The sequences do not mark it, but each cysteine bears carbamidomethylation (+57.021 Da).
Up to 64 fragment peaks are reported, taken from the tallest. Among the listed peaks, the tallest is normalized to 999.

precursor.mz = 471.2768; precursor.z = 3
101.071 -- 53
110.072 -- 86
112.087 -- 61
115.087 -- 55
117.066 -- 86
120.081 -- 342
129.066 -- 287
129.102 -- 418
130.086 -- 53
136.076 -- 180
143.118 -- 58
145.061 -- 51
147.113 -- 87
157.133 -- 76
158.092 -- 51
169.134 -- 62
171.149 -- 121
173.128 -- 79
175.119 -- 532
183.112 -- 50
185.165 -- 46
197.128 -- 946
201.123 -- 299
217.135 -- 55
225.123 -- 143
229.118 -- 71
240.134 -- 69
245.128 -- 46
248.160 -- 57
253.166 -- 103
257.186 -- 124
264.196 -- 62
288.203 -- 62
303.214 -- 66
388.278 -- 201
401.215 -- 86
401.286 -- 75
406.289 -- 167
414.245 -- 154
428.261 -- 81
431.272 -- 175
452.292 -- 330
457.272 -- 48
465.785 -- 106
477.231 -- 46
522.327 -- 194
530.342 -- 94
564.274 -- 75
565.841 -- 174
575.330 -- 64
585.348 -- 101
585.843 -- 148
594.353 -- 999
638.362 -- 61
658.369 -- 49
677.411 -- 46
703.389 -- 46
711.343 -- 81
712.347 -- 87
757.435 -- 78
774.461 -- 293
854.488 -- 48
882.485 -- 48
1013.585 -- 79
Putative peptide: (pyro)-QIGSLRPFVQKR (confidence 99%)
Formula: C64H106N20O16
Cleavages seen: 10 of 11
Source protein: Beta/gamma crystallin domain-containing protein 1 (CRYBG1, Q9Y4K1)
Position in protein: 1984-1995
Protein's organism: Homo sapiens
Observed mass: 1410.809 Da
Residues the ladder does not order: Q1-I2
Peak annotations:
101.071 -- 53 immonium Q
110.072 -- 86 none
112.087 -- 61 immonium R-NH3
115.087 -- 55 none
117.066 -- 86 internal GS-CO
120.081 -- 342 immonium F
129.066 -- 287 none
129.102 -- 418 none
130.086 -- 53 none
136.076 -- 180 none
143.118 -- 58 none
145.061 -- 51 internal GS
147.113 -- 87 none
157.133 -- 76 none
158.092 -- 51 y1-NH3
169.134 -- 62 none
171.149 -- 121 none
173.128 -- 79 internal SL-CO
175.119 -- 532 y1
183.112 -- 50 internal SL-H2O
185.165 -- 46 none
197.128 -- 946 a2
201.123 -- 299 internal SL
217.135 -- 55 internal PF-CO
225.123 -- 143 b2
229.118 -- 71 none
240.134 -- 69 none
245.128 -- 46 internal PF
248.160 -- 57 none
253.166 -- 103 none
257.186 -- 124 none
264.196 -- 62 none
288.203 -- 62 none
303.214 -- 66 y2
388.278 -- 201 none
401.215 -- 86 none
401.286 -- 75 none
406.289 -- 167 none
414.245 -- 154 y3-NH3
428.261 -- 81 none
431.272 -- 175 y3
452.292 -- 330 none
457.272 -- 48 y7-NH3^2
465.785 -- 106 y7^2
477.231 -- 46 none
522.327 -- 194 y8^2
530.342 -- 94 y4
564.274 -- 75 none
565.841 -- 174 y9^2
575.330 -- 64 none
585.348 -- 101 y10-H2O^2
585.843 -- 148 y10-NH3^2
594.353 -- 999 y10^2
638.362 -- 61 b6
658.369 -- 49 none
677.411 -- 46 y5
703.389 -- 46 none
711.343 -- 81 none
712.347 -- 87 none
757.435 -- 78 y6-NH3
774.461 -- 293 y6
854.488 -- 48 a8
882.485 -- 48 b8
1013.585 -- 79 none

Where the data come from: The biological material was derived from Homo sapiens. Experimental condition: material: peripheral blood mononuclear cells; treatment: inflammatory stimulation; extract: nuclear proteins; method: Q Exactive LC-MS/MS. Enzymatic digestion was performed using trypsin. Precursors were fragmented using HCD.